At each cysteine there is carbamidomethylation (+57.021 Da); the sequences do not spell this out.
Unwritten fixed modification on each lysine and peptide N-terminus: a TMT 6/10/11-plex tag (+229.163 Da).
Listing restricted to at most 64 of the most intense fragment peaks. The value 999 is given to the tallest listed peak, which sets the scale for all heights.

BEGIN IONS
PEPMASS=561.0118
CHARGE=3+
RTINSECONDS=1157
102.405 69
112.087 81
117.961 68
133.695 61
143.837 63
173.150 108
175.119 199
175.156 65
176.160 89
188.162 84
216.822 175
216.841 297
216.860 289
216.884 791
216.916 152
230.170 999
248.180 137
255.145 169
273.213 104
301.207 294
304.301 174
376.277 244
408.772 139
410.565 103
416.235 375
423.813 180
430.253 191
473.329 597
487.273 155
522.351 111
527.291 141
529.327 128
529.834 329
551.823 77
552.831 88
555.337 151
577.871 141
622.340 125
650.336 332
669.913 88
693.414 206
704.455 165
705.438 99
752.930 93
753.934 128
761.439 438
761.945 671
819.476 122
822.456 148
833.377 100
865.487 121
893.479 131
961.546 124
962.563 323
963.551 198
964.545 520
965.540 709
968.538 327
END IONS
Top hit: GTAKPLQPSAPR
ID confidence: 0.90
Other contenders: none close
Chemical formula: C69[13C]8H131N19[15N]2O20; Calculated mass: 1680.0088 Da; Precursor error: +2.8 ppm; Share of listed intensity explained: 18%; Cleavages seen: 5 of 11
Marked peaks: 112.087 imm(R-NH3) | 175.119 y1 | 230.170 tag ion | 255.145 y2-NH3 | 408.772 b4²⁺ | 527.291 y5 | 555.337 parent-NH3³⁺ | 577.871 b7²⁺ | 669.913 b9²⁺ | 705.438 b10²⁺ | 865.487 y8

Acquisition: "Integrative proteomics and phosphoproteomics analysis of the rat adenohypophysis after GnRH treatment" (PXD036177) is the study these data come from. The sample comes from Rattus norvegicus. Digestion: trypsin. MS2 spectra: HCD, acquired on Q Exactive HF.